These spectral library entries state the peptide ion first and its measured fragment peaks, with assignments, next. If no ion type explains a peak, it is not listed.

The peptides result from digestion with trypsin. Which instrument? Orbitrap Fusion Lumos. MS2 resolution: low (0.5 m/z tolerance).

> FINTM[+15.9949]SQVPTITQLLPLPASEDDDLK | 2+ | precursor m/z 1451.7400
(233.3, 6%) <a2+>
(260.1, 8%) <y2+>
(375.2, 12%) <b3+ or y3+>
(458.3, 7%) <b4-H2O+>
(476.3, 11%) <b4+>
(490.3, 8%) <y4+>
(605.3, 21%) <y5+ or b5-H2O+>
(692.4, 8%) <b6-H2O+>
(710.4, 12%) <b6+>
(803.3, 5%) <y7-H2O+>
(820.3, 12%) <b7-H2O+>
(821.4, 28%) <y7+ or b7-NH3+>
(838.5, 16%) <b7+>
(892.4, 9%) <y8+>
(919.4, 17%) <b8-H2O+>
(920.4, 27%) <b8-NH3+>
(937.5, 30%) <b8+>
(938.5, 11%) <b8+ isotope>
(971.5, 10%) <y9-H2O+>
(989.5, 100%) <y9+>
(990.5, 18%) <y9+ isotope>
(1199.6, 92%) <y11+>
(1200.5, 14%) <y11+ isotope>
(1230.7, 6%) <b11-H2O+>
(1312.7, 15%) <y12+>
Estimated probability: 0.99

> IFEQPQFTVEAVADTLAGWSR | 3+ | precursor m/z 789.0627
(120.1, 44%) <Imm-F>
(175.1, 42%) <y1+>
(233.2, 33%) <a2+>
(243.2, 26%) <b2-H2O+>
(261.2, 43%) <b2+>
(262.2, 27%) <y2+>
(390.2, 20%) <b3+>
(496.4, 20%) <b8++>
(505.3, 82%) <y4+>
(506.3, 22%) <y4+ isotope>
(518.3, 49%) <b4+>
(576.3, 100%) <y5+>
(610.4, 34%) <b10++>
(645.9, 36%) <b11++>
(689.4, 47%) <y6+>
(743.4, 21%) <b6+>
(779.6, 32%) <b14-H2O++>
(890.5, 33%) <b7+>
(905.5, 82%) <y8+>
(958.5, 20%) <y9-H2O+>
(973.5, 24%) <b8-H2O+>
(976.5, 85%) <y9+>
(1075.6, 26%) <y10+>
(1146.7, 22%) <y11+>
Estimated probability: 0.99

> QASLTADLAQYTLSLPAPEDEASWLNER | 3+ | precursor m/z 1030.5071
(136.1, 57%) <Imm-Y>
(175.2, 39%) <y1+>
(200.2, 40%) <b2+>
(383.2, 20%) <b4-NH3+>
(436.4, 21%) <b9++>
(484.3, 24%) <b5-NH3+>
(531.2, 20%) <y4+>
(572.3, 20%) <b6+>
(669.3, 31%) <b7-H2O+>
(673.4, 100%) <y11++>
(717.4, 19%) <y5+>
(853.5, 22%) <b9-H2O+>
(871.5, 24%) <b9+>
(875.5, 20%) <y7+>
(999.6, 30%) <b10+>
(1004.4, 34%) <y8+>
Estimated probability: 0.99